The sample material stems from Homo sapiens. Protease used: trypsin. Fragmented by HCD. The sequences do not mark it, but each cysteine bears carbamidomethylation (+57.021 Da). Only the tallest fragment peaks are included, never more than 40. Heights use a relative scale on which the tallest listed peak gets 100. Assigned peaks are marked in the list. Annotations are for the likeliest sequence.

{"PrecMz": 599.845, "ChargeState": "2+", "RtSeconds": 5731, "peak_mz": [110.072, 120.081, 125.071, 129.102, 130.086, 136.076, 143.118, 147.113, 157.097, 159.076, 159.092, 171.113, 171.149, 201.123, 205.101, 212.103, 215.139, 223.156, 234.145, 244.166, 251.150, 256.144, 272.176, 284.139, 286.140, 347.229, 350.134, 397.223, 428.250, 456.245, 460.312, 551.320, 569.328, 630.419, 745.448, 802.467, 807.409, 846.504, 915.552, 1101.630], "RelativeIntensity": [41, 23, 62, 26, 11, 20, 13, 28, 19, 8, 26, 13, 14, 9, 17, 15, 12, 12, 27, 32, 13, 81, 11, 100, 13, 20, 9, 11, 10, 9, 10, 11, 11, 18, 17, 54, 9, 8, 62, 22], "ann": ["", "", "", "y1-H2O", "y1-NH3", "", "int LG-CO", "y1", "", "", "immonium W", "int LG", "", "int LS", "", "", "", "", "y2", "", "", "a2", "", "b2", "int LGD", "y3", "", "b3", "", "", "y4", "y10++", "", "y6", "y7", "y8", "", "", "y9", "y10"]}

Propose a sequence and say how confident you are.
PWLGDGLLLSK
Posterior probability: 99%